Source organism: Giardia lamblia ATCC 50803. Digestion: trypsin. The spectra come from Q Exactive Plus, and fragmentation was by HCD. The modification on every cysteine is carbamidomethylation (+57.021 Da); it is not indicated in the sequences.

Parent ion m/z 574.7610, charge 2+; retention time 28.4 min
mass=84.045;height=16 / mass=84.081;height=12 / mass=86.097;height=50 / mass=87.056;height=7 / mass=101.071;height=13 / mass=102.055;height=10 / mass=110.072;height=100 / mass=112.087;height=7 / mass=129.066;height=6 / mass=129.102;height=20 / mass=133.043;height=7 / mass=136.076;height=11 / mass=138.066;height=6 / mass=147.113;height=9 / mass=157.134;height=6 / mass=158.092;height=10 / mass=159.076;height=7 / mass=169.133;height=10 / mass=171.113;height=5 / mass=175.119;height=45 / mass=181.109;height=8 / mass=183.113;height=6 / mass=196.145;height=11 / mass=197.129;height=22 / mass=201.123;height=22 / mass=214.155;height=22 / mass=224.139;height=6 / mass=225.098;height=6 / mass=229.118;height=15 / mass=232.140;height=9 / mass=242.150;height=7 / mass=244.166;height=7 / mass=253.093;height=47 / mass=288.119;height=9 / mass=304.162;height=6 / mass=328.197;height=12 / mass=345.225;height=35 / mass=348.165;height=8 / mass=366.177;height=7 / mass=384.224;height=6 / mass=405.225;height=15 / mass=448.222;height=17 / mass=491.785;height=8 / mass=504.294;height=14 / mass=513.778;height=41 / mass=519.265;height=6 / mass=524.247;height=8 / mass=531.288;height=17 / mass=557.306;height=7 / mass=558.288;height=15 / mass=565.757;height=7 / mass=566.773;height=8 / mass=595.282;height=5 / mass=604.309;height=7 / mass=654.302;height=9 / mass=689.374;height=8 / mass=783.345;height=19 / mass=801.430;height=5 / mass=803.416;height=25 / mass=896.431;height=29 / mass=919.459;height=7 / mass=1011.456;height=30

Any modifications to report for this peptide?
None.

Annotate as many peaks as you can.
y1 +R = 175.119, y5 = 654.302, y6 +E = 783.345, y7 +I = 896.431, y8 +D = 1011.456, b2 +HD = 253.093, b3 +I = 366.177, y1-NH3 = 158.092, b3-H2O = 348.165, a2 = 225.098, prec-H2O^2 = 565.757, int DI-CO = 201.123, int DI = 229.118, imm(E-H2O) = 84.045, imm(L/I) = 86.097, imm(Q) = 101.071, imm(E) = 102.055, imm(H) = 110.072, imm(R-NH3) = 112.087, imm(Y) = 136.076

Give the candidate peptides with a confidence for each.
HDIEYMGQR
Conf.: 0.99

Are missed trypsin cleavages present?
No, none.

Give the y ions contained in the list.
y1, y5, y6, y7 and y8.

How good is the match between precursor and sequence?
The calculated m/z equals 574.7613; accordingly, the error equals -0.5 ppm.